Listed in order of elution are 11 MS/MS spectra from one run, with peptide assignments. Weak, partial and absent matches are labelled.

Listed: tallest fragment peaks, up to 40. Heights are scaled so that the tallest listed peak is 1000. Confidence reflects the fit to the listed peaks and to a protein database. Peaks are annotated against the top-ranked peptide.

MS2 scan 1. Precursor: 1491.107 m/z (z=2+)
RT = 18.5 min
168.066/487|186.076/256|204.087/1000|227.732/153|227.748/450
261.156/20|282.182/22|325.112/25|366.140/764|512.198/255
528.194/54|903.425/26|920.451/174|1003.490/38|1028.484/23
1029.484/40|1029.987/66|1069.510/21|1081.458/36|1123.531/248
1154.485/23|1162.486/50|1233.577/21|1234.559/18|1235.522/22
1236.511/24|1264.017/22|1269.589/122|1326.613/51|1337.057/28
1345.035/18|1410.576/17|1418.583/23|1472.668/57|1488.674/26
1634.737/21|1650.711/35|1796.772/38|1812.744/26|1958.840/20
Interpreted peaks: no ion series assigned
Best hit: unknown
Neutral mass: 2980.199 Da

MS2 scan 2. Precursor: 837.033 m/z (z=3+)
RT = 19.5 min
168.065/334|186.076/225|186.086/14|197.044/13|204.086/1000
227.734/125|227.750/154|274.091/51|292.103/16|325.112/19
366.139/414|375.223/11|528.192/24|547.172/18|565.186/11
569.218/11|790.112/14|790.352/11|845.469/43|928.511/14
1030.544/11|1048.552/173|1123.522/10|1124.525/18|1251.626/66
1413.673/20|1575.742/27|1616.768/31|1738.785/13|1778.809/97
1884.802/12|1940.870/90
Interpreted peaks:
| m/z | ion |
|---|---|
| 375.223 | y3 +EVK |
| 186.086 | b2 +AN |
| 168.065 | HexNAc-2H2O oxonium |
| 186.076 | HexNAc-H2O oxonium |
| 204.086 | HexNAc oxonium |
| 366.139 | HexHexNAc oxonium |
| 528.192 | Hex2HexNAc oxonium |
| 845.469 | Y0 |
| 1048.552 | Y1 |
| 1251.626 | Y2 |
| 1413.673 | Y3 |
| 1575.742 | Y4 |
Best hit: ANATIEVK with an N-glycan of about 1664 Da, composition not settled
Certainty: probable
Other possibilities: nothing close
Neutral mass: 2508.077 Da

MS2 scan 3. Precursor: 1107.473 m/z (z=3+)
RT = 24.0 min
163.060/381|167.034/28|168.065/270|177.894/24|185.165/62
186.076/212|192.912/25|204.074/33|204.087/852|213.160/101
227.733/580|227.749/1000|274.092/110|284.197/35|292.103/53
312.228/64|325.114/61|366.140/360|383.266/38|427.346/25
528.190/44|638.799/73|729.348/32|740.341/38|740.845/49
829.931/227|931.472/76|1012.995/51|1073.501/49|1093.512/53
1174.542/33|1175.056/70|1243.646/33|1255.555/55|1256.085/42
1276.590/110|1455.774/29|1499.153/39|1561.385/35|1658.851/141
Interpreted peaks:
| m/z | ion |
|---|---|
| 1073.501 | y10 |
| 213.160 | b2 +VL |
| 312.228 | b3 +V |
| 383.266 | b4 +A |
| 185.165 | a2 |
| 168.065 | HexNAc-2H2O oxonium |
| 186.076 | HexNAc-H2O oxonium |
| 204.087 | HexNAc oxonium |
| 366.140 | HexHexNAc oxonium |
| 528.190 | Hex2HexNAc oxonium |
| 729.348 | Y4+++ |
| 829.931 | Y1++ |
| 931.472 | Y2++ |
| 1093.512 | Y4++ |
| 1174.542 | Y5++ |
| 1455.774 | Y0 |
| 1658.851 | Y1 |
| 284.197 | int LVA |
Best hit: VLVAPPSEEANTTK with an N-glycan of about 1865 Da, composition not settled
Certainty: probable
Other possibilities: nothing close
Neutral mass: 3319.397 Da

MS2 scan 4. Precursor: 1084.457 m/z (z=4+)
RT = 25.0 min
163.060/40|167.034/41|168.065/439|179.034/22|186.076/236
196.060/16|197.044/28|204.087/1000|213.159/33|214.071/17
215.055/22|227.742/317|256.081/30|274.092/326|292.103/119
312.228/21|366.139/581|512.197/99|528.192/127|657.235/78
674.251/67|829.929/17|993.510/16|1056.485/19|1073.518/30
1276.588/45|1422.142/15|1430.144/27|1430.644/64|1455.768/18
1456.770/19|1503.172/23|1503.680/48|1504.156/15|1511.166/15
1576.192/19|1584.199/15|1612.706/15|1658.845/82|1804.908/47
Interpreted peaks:
| m/z | ion |
|---|---|
| 1073.518 | y10 |
| 213.159 | b2 +VL |
| 312.228 | b3 +V |
| 993.510 | b10 |
| 1056.485 | y10-NH3 |
| 168.065 | HexNAc-2H2O oxonium |
| 186.076 | HexNAc-H2O oxonium |
| 204.087 | HexNAc oxonium |
| 274.092 | NeuAc-H2O oxonium |
| 292.103 | NeuAc oxonium |
| 366.139 | HexHexNAc oxonium |
| 512.197 | HexHexNAcFuc oxonium |
| 528.192 | Hex2HexNAc oxonium |
| 657.235 | HexHexNAcNeuAc oxonium |
| 829.929 | Y1++ |
| 1455.768 | Y0 |
| 1658.845 | Y1 |
| 1804.908 | Y1+Fuc |
| 1456.770 | Y0 isotope |
Best hit: VLVAPPSEEAN[Glycan:HexNAc5Hex7Fuc1NeuAc2]TTK at M+1
Certainty: probable
Other possibilities: nothing close
Mods: an N-glycan of composition HexNAc5Hex7Fuc1NeuAc2 on N11
Matched intensity: 79%
Neutral mass: 4333.799 Da (M+1 peak)

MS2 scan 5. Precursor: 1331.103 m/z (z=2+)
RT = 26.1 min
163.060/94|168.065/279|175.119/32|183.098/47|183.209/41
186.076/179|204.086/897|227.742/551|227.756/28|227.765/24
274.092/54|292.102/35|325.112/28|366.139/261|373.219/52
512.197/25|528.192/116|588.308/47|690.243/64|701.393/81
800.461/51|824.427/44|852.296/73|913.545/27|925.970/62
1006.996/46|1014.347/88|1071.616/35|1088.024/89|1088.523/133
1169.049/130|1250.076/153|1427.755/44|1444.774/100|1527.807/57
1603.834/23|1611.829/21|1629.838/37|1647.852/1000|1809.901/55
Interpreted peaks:
| m/z | ion |
|---|---|
| 175.119 | y1 +R |
| 373.219 | y3 +PT |
| 588.308 | y5 +TN |
| 701.393 | y6 +I |
| 800.461 | y7 +V |
| 913.545 | y8 +L |
| 1071.616 | y10 +GT |
| 168.065 | HexNAc-2H2O oxonium |
| 186.076 | HexNAc-H2O oxonium |
| 204.086 | HexNAc oxonium |
| 366.139 | HexHexNAc oxonium |
| 528.192 | Hex2HexNAc oxonium |
| 824.427 | Y1++ |
| 925.970 | Y2++ |
| 1006.996 | Y3++ |
| 1088.024 | Y4++ |
| 1169.049 | Y5++ |
| 1444.774 | Y0 |
| 1647.852 | Y1 |
| 1088.523 | Y4++ isotope |
Best hit: ANSTGTLVITNPTR plus an N-glycan near 1216 Da; its composition is open
Certainty: probable
Other possibilities: nothing close
Neutral mass: 2660.191 Da

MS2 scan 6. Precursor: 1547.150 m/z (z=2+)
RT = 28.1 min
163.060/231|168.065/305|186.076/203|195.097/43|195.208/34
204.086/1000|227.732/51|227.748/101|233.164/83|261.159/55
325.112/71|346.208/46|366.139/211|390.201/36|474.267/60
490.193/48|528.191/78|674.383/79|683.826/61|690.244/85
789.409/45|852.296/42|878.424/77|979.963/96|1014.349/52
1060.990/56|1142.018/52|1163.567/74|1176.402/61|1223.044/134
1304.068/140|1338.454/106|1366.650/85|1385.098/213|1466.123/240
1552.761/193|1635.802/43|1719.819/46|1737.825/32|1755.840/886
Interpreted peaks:
| m/z | ion |
|---|---|
| 346.208 | y3 +AQK |
| 474.267 | y4 +Q |
| 674.383 | y6 +SI |
| 789.409 | y7 +D |
| 1163.567 | y10 +PYN |
| 261.159 | b2 +FL |
| 390.201 | b3 +E |
| 233.164 | a2 |
| 168.065 | HexNAc-2H2O oxonium |
| 186.076 | HexNAc-H2O oxonium |
| 204.086 | HexNAc oxonium |
| 366.139 | HexHexNAc oxonium |
| 528.191 | Hex2HexNAc oxonium |
| 878.424 | Y1++ |
| 979.963 | Y2++ |
| 1060.990 | Y3++ |
| 1142.018 | Y4++ |
| 1223.044 | Y5++ |
| 1552.761 | Y0 |
| 1755.840 | Y1 |
| 490.193 | int PYND |
Best hit: FLEPYN[Glycan:HexNAc2Hex7]DSIQAQK
Certainty: probable
Other possibilities: nothing close
Mods: an N-glycan of composition HexNAc2Hex7 on N6
Matched intensity: 69%
Neutral mass: 3092.285 Da

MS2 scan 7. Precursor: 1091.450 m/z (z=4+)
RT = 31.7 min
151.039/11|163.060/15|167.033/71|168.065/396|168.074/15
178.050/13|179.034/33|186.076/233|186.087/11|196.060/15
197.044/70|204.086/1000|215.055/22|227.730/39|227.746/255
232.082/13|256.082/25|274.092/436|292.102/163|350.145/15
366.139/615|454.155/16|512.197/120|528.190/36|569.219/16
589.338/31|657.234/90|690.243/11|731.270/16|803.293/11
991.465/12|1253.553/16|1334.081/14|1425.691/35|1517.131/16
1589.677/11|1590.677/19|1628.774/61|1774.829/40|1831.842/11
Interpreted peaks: no ion series assigned
Best hit: unidentified
Neutral mass: 4361.771 Da

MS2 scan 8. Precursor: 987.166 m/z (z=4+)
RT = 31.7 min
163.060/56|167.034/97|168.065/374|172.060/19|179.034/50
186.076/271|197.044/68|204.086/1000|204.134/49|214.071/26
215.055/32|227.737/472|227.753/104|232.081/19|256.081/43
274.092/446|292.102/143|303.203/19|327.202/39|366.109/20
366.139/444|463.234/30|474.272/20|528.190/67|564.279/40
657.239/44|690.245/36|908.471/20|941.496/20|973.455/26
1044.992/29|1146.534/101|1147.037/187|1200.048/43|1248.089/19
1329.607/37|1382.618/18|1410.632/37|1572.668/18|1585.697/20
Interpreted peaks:
| m/z | ion |
|---|---|
| 204.134 | y2 +GK |
| 303.203 | y3 +V |
| 463.234 | y4 +C[Carbamidomethyl] |
| 564.279 | y5 +T |
| 327.202 | b3 +VIN |
| 474.272 | b4 +F |
| 168.065 | HexNAc-2H2O oxonium |
| 186.076 | HexNAc-H2O oxonium |
| 204.086 | HexNAc oxonium |
| 274.092 | NeuAc-H2O oxonium |
| 292.102 | NeuAc oxonium |
| 366.139 | HexHexNAc oxonium |
| 528.190 | Hex2HexNAc oxonium |
| 657.239 | HexHexNAcNeuAc oxonium |
| 1044.992 | Y0++ |
| 1146.534 | Y1++ |
| 1147.037 | Y1++ isotope |
Best hit: VINFYAGANQSM[Oxidation]NVTC[Carbamidomethyl]VGK carrying about 1857 Da of N-glycan of unsettled composition
Certainty: probable
Other possibilities: nothing close
Neutral mass: 3944.635 Da

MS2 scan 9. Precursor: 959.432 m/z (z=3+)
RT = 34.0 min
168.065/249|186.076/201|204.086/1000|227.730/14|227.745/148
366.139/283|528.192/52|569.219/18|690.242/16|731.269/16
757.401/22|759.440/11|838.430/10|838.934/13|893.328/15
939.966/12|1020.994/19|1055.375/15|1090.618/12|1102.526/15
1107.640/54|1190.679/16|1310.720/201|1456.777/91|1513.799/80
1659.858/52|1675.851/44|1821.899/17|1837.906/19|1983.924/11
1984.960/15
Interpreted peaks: no ion series assigned
Best hit: unassigned
Neutral mass: 2875.274 Da

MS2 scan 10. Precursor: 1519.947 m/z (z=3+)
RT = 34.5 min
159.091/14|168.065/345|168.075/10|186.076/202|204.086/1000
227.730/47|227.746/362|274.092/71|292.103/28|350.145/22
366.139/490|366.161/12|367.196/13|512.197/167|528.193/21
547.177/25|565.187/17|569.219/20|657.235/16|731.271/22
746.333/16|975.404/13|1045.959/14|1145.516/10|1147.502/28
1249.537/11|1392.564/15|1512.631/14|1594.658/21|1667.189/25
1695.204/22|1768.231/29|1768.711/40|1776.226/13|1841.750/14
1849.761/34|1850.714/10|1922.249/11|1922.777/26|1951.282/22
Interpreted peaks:
| m/z | ion |
|---|---|
| 367.196 | y3 +GYK |
| 746.333 | y6 +ESY |
| 975.404 | y8 +ND |
| 1145.516 | y10 +GL |
| 1392.564 | y12 +C[Carbamidomethyl]S |
| 168.065 | HexNAc-2H2O oxonium |
| 186.076 | HexNAc-H2O oxonium |
| 204.086 | HexNAc oxonium |
| 274.092 | NeuAc-H2O oxonium |
| 292.103 | NeuAc oxonium |
| 366.139 | HexHexNAc oxonium |
| 512.197 | HexHexNAcFuc oxonium |
| 528.193 | Hex2HexNAc oxonium |
| 657.235 | HexHexNAcNeuAc oxonium |
| 1045.959 | Y0++ |
| 1147.502 | Y1++ |
| 159.091 | imm(W) |
Best hit: LDWLGN[Glycan:HexNAc6Hex5Fuc1NeuAc1]C[Carbamidomethyl]SGLNDESYGYK at M+1
Certainty: probable
Other possibilities: nothing close
Mods: an N-glycan of composition HexNAc6Hex5Fuc1NeuAc1 on N6 and carbamidomethylation on C7
Matched intensity: 75%
Neutral mass: 4556.819 Da (M+1 peak)

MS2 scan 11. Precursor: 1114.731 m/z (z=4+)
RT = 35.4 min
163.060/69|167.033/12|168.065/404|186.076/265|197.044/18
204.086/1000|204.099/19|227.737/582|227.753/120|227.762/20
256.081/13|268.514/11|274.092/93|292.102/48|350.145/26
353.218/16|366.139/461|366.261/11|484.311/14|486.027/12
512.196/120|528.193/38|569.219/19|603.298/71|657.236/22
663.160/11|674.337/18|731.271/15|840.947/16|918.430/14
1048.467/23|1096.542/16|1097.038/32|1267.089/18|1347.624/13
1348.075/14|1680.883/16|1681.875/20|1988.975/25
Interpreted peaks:
| m/z | ion |
|---|---|
| 603.298 | y5 |
| 674.337 | y6 +A |
| 1048.467 | y9 +MNE |
| 484.311 | b5 |
| 353.218 | b4-H2O |
| 168.065 | HexNAc-2H2O oxonium |
| 186.076 | HexNAc-H2O oxonium |
| 204.086 | HexNAc oxonium |
| 274.092 | NeuAc-H2O oxonium |
| 292.102 | NeuAc oxonium |
| 366.139 | HexHexNAc oxonium |
| 512.196 | HexHexNAcFuc oxonium |
| 528.193 | Hex2HexNAc oxonium |
| 657.236 | HexHexNAcNeuAc oxonium |
| 1096.542 | Y1++ |
| 1988.975 | Y0 |
| 1097.038 | Y1++ isotope |
Best hit: AVISLLN[Glycan:HexNAc6Hex5Fuc1NeuAc1]ETMNEAPEETK at M+1
Certainty: probable
Other possibilities: nothing close
Mods: an N-glycan of composition HexNAc6Hex5Fuc1NeuAc1 on N7
Matched intensity: 71%
Neutral mass: 4454.895 Da (M+1 peak)

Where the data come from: Enzyme: trypsin. Fragment ions were generated by HCD.